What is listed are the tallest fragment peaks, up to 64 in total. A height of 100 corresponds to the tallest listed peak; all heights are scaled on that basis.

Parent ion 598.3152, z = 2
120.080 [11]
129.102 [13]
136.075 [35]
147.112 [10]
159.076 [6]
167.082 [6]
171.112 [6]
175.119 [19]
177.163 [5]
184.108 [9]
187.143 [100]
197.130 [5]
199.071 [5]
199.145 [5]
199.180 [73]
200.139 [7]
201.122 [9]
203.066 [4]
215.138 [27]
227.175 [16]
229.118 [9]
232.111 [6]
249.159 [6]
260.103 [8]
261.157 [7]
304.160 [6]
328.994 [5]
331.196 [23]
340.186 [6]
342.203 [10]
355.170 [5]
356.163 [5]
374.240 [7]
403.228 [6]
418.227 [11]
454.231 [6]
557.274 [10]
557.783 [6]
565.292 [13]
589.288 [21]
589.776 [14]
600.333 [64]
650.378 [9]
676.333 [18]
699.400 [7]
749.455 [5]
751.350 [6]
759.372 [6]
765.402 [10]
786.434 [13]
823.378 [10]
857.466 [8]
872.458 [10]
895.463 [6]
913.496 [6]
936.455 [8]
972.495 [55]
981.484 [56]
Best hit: TLSESIFSPSK
ID confidence: firm, 99%
PTMs: none
Monoisotopic mass: 1194.6132 Da
Error: +2.2 ppm
Share of listed intensity explained: 31%
Bonds covered: 5 of 10
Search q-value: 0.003
Neutral mass: 1194.616 Da
Residues whose order the peaks leave open: T1-L2, S3-I6, P9-S10
Peak assignments: 187.14: a2; 981.48: y9; 215.14: b2; 331.20: y3; 565.29: y5; 129.10: y1-H2O; 418.23: y4; 120.08: F immonium; 147.11: y1; 197.13: b2-H2O

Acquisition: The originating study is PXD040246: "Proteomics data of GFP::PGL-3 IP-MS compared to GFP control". Sample from Caenorhabditis elegans. Recorded for this sample: material: embryos; treatment: heat stress (26 °C); extract: GFP-Trap immunoprecipitation. The proteins were cleaved with trypsin. The measurements used Orbitrap Exploris 480 as the mass spectrometer and HCD for fragmentation.